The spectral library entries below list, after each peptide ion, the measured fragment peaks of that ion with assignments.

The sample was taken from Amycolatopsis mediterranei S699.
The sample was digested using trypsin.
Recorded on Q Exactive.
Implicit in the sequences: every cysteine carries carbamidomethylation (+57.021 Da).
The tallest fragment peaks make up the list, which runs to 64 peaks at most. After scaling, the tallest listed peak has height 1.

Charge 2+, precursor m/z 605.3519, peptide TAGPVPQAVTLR
84.04: 0.10 <Imm-Q-NH3>
86.10: 0.20 <Imm-L/I>
89.06: 0.06
101.07: 0.06 <Imm-Q>
110.07: 0.11
120.08: 0.03
127.09: 0.06
129.10: 0.07
133.09: 0.05
144.04: 0.03
145.10: 0.08 <a2+>
155.08: 0.17 <b2-H2O+>
157.11: 0.06 <y1-H2O+>
157.13: 0.10
158.09: 0.03 <y1-NH3+>
159.08: 0.09
169.13: 0.09
173.09: 0.08 <b2+>
175.12: 0.18 <y1+>
178.05: 0.28
185.13: 0.03
200.10: 0.08 <int(QA)>
201.09: 0.07
201.12: 0.03 <int(VT)>
210.03: 0.08
218.11: 0.03
226.12: 0.06 <int(PQ)>
226.15: 0.09
251.15: 0.06
254.15: 0.08 <int(GPV)>
272.17: 0.03
392.74: 0.36 <y7++>
398.24: 0.06 <a5+>
426.23: 0.06 <b5+>
432.15: 0.03
455.25: 0.10
474.27: 0.09
479.27: 0.05
512.76: 0.03
559.36: 0.08 <y5+>
578.32: 0.03
581.78: 0.03
595.85: 0.09
596.35: 0.20 <precursor-H2O++>
597.34: 0.07
598.96: 0.11
599.29: 0.12
599.62: 0.06
611.32: 0.11
617.30: 0.06
687.42: 0.03 <y6+>
707.37: 0.10
724.41: 0.07
764.40: 0.06
779.48: 0.05
784.47: 1.00 <y7+>
883.52: 0.06 <y8+>
893.43: 0.14
909.50: 0.08
935.38: 0.04
980.58: 0.07 <y9+>
1024.52: 0.07
1037.62: 0.10 <y10+>
1052.61: 0.09
P(correct): 99%

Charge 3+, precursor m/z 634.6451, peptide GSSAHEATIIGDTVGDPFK
136.08: 0.05
147.11: 0.05 <y1+>
175.12: 0.04
178.05: 1.00
178.07: 0.04
210.03: 0.13
217.13: 0.04
235.11: 0.03
294.18: 0.04 <y2+>
303.65: 0.03
391.23: 0.50 <y3+>
413.70: 0.04
563.28: 0.26 <y5+>
564.29: 0.03
569.24: 0.07
640.26: 0.13 <b7+>
662.35: 0.18 <y6+>
723.31: 0.28 <b8-H2O+>
727.37: 0.04
741.31: 0.30 <b8+>
763.40: 0.13 <y7+>
826.40: 0.07 <a9+>
836.38: 0.35 <b9-H2O+>
854.40: 0.39 <b9+>
878.41: 0.12 <y8+>
916.48: 0.10
917.43: 0.06 <y9-H2O+>
935.44: 0.50 <y9+>
967.48: 0.05 <b10+>
1048.52: 0.04 <y10+>
P(correct): 99%

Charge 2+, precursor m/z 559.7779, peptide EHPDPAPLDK
84.08: 0.43 <Imm-K-NH3>
86.10: 0.24 <Imm-L/I>
110.07: 0.07 <Imm-H>
129.10: 0.54 <y1-H2O+>
130.09: 0.53 <y1-NH3+>
136.08: 0.06
147.11: 0.71 <y1+>
155.08: 0.02
159.07: 0.03
166.06: 0.03
175.12: 0.04
197.13: 0.03
208.59: 0.05
213.09: 0.02
215.14: 0.03
221.10: 0.12
233.13: 0.04
239.11: 0.03 <a2+>
249.10: 0.24 <b2-H2O+>
250.08: 0.05
262.14: 0.04 <y2+>
267.11: 0.26 <b2+>
270.11: 0.04
288.20: 0.06
310.18: 0.06
369.17: 0.02
381.17: 0.03 <int(PDPA)>
390.69: 0.02
404.70: 0.05
407.23: 0.05
409.70: 0.03
444.29: 0.03
464.24: 0.03
466.25: 0.26
472.21: 0.03
472.27: 0.13 <y4+>
480.24: 0.02
523.76: 0.10
525.26: 0.03
550.27: 0.07
567.27: 0.10
638.30: 0.03
640.38: 0.19 <y6+>
654.30: 0.04
683.33: 0.06
693.32: 0.05
706.33: 0.03
711.33: 1.00
735.37: 0.16
736.36: 0.04
757.37: 0.03
785.37: 0.04
808.38: 0.05
828.38: 0.03
829.38: 0.06
830.37: 0.02
833.48: 0.03
846.40: 0.08
852.45: 0.24 <y8+>
931.46: 0.02
943.45: 0.47
971.45: 0.54
988.45: 0.04
989.46: 0.08
P(correct): 99%

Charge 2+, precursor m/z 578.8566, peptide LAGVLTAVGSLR
84.08: 0.02
86.10: 0.63 <Imm-L/I>
120.08: 0.02
129.10: 0.27 <int(GV-CO)>
136.07: 0.02
157.10: 0.03 <int(GV)>
157.13: 0.34 <a2+>
175.12: 0.13 <y1+>
185.13: 0.34 <b2+>
185.16: 0.02
200.14: 0.04
215.14: 0.02 <int(LT)>
228.13: 0.17 <int(AGV)>
240.13: 0.02
242.15: 0.48 <b3+>
303.69: 0.03
311.17: 0.02
313.22: 0.45 <a4+>
341.22: 0.25 <b4+>
409.28: 0.04
424.25: 0.03
426.30: 0.08
432.26: 0.25 <y4+>
442.27: 0.03
513.31: 0.07 <y5-H2O+>
514.30: 0.02 <y5-NH3+>
531.32: 0.25 <y5+>
593.28: 0.02
602.36: 0.36 <y6+>
703.41: 0.88 <y7+>
782.48: 0.03 <b9+>
816.49: 1.00 <y8+>
915.55: 0.08 <y9+>
972.58: 0.47 <y10+>
1043.61: 0.09 <y11+>
1044.63: 0.04
P(correct): 99%